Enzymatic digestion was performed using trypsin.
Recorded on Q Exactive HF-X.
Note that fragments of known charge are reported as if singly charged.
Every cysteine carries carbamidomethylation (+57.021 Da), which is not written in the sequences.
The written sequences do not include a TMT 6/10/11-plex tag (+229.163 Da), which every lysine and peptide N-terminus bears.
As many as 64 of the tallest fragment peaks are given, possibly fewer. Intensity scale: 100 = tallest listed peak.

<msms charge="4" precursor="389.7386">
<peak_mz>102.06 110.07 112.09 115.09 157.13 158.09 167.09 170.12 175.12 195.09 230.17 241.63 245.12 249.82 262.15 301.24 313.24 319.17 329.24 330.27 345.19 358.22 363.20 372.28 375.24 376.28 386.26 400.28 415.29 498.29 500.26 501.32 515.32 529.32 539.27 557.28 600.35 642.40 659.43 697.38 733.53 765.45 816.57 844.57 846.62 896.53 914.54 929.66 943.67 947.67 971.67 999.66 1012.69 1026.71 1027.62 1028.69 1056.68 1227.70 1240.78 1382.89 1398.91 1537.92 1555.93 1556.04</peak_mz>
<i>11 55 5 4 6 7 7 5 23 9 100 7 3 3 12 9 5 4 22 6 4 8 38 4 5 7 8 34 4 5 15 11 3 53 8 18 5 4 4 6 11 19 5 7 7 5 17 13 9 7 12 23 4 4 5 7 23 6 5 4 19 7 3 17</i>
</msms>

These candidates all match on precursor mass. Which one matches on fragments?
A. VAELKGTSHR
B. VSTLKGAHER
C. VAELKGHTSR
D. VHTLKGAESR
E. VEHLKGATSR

Answer C: VAELKGHTSR. Matched b and y ions stand at 12 for A, 3 for B, 14 for C, 4 for D and 5 for E.

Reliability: 99%
Identified fragments: 175.12 is y1, 262.15 is y2, 363.20 is y3, 500.26 is y4, 557.28 is y5, 914.54 is y6, 1027.62 is y7, 1227.70 is y9, 329.24 is b1, 400.28 is b2, 529.32 is b3, 642.40 is b4, 999.66 is b5, 1056.68 is b6, 158.09 is y1-NH3, 245.12 is y2-NH3, 345.19 is y3-H2O, 241.63 is y4-H2O^2, 539.27 is y5-H2O, 896.53 is y6-H2O, 301.24 is a1, 372.28 is a2, 501.32 is a3, 971.67 is a5, 1028.69 is a6, 1555.93 is precursor, 167.09 is int GH-CO, 195.09 is int GH, 415.29 is int KG, 102.06 is imm(E), 110.07 is imm(H), 112.09 is imm(R-NH3), 230.17 is whole tag